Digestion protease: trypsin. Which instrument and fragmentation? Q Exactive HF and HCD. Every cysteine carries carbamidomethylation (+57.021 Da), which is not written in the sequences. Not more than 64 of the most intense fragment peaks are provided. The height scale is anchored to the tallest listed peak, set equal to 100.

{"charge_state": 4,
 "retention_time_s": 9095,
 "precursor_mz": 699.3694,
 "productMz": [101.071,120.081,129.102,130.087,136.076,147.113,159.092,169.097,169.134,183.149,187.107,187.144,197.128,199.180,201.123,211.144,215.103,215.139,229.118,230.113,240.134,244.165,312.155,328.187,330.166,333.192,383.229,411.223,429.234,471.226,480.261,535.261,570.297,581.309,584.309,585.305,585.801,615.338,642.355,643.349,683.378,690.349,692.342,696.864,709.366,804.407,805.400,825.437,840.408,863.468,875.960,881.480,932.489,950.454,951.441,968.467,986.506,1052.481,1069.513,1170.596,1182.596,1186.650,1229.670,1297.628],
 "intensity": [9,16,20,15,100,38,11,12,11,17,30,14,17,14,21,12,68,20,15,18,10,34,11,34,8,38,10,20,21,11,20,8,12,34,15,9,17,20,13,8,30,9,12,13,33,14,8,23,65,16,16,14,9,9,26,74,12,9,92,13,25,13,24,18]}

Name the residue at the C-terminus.
K (lysine).

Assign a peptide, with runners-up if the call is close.
1. VPIMELPTYTGSIYPTVKPYHYPK (confidence 99%)

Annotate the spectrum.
{"imm. Y": 136.08, "y1": 147.11, "y2": 244.17, "b6": 683.38, "y10": 1229.67, "y14++": 825.44, "y1-H2O": 129.10, "y10++": 615.34, "b2": 197.13, "y15++": 875.96, "b8-H2O": 863.47, "y1-NH3": 130.09, "y15+++": 584.31, "y6": 804.41, "b8": 881.48, "y11++": 696.86, "b5": 570.30, "a2": 169.13, "int PIME": 471.23, "y7": 932.49}

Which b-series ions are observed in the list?
b2, b5, b6 and b8.

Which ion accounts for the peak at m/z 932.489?
The peak at m/z 932.489 is y7: the last 7 residues (KPYHYPK), charge 1+.